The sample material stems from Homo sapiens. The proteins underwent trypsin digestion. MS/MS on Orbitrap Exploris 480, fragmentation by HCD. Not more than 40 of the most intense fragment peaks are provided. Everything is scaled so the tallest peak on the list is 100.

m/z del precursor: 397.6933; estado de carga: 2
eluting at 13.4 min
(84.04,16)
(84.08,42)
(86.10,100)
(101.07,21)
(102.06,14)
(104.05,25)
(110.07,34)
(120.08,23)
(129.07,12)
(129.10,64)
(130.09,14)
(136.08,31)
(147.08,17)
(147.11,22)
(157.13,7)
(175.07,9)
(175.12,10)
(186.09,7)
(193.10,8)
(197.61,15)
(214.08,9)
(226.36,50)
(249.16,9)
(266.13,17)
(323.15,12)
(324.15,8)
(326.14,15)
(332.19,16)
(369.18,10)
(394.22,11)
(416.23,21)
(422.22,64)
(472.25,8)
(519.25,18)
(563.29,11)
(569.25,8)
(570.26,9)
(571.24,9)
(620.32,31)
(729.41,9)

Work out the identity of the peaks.
175.12 -> y1 +R | 416.23 -> y4 +GSP | 563.29 -> y5 +F | 620.32 -> y6 +G | 175.07 -> b2 +SS | 214.08 -> b3-H2O | 147.08 -> a2 | 120.08 -> immonium F

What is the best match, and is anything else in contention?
{"SSGFGSPR": "almost certain, 99%"}